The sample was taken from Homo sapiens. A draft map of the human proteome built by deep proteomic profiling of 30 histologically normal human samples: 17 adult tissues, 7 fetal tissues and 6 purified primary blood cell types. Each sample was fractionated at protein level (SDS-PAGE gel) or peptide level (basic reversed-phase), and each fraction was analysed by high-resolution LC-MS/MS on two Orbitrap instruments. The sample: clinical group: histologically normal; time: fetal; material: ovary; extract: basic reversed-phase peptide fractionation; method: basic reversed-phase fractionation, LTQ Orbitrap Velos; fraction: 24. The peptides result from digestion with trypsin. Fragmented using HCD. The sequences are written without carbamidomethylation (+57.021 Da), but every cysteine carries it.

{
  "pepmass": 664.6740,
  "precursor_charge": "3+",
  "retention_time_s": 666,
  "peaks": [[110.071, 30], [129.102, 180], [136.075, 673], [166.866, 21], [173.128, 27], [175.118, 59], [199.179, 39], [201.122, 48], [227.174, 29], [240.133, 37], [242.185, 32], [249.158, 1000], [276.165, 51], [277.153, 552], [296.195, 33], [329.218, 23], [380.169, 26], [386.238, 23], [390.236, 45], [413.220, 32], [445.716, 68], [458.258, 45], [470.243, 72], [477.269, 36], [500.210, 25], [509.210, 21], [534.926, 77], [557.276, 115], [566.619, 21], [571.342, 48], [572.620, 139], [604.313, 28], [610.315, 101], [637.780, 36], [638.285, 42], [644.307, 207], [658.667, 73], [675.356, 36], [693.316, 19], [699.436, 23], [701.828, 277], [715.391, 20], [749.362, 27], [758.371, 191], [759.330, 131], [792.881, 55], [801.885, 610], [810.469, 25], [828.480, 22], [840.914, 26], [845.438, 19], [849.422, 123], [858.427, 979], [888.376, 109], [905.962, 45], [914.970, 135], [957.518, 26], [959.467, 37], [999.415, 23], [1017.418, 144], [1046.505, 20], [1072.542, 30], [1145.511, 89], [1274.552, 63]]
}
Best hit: YLLSLKEKEEDSSGHTR (confident, 99%)
Chemical formula: C85H138N24O31 | Bond coverage: 16 of 16 | From protein: DNA mismatch repair protein Msh6 (MSH6, P52701) | Residues: 538-554 | Order not fixed by the main ion series: none
Peak assignments:
m/z 249.16: a2
m/z 858.43: y15++
m/z 136.08: immonium Y
m/z 801.89: y14++
m/z 277.15: b2
m/z 701.83: y12++
m/z 644.31: y6
m/z 758.37: y13++
m/z 1017.42: y9
m/z 572.62: y15+++
m/z 914.97: y16++
m/z 759.33: y7
m/z 849.42: y15-H2O++
m/z 557.28: y5
m/z 888.38: y8
m/z 610.32: y16+++
m/z 1145.51: y10
m/z 534.93: y14+++
m/z 658.67: prec-H2O+++
m/z 470.24: y4
m/z 1274.55: y11
m/z 175.12: y1
m/z 792.88: y14-H2O++
m/z 276.17: y2
m/z 201.12: LS internal
m/z 458.26: SLKE internal
m/z 905.96: y16-H2O++
m/z 390.24: b3
m/z 638.29: y11++ M+1
m/z 199.18: LL-CO internal
m/z 477.27: b4
m/z 637.78: y11++
m/z 413.22: y3
m/z 242.19: LK internal
m/z 110.07: immonium H
m/z 227.17: LL internal
m/z 749.36: y13-H2O++
m/z 173.13: LS-CO internal
m/z 380.17: y7++
m/z 500.21: y9-H2O++
m/z 386.24: KEK internal
m/z 999.42: y9-H2O
m/z 329.22: SLK internal
m/z 509.21: y9++
m/z 693.32: y12-NH3++